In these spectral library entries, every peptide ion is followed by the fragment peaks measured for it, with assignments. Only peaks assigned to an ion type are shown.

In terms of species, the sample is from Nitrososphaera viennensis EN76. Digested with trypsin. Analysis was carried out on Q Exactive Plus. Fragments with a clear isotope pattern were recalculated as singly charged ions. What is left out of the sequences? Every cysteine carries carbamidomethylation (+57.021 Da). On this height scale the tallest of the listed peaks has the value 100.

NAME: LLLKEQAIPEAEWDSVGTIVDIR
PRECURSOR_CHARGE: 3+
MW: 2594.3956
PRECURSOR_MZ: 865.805
m/z | Relative intensity | label
---: | ---: | ---:
185.129 | 5 | int AI
199.108 | 7 | int PE-CO
199.181 | 7 | a2
227.103 | 19 | int PE
227.175 | 9 | b2
288.203 | 62 | y2
298.141 | 20 | int PEA
313.188 | 10 | int QAI
403.230 | 11 | y3
427.182 | 31 | int PEAE
502.298 | 16 | y4
613.265 | 8 | int PEAEW
615.383 | 10 | y5
716.429 | 13 | y6
725.456 | 5 | b6
728.287 | 21 | int PEAEWD
773.452 | 100 | y7
796.492 | 28 | b7
872.520 | 20 | y8
909.577 | 73 | b8
959.553 | 38 | y9
1074.579 | 46 | y10
1260.660 | 26 | y11
1335.752 | 18 | b12
1389.700 | 9 | y12
1460.733 | 9 | y13
1686.839 | 17 | y15
//
Est. probability: 99%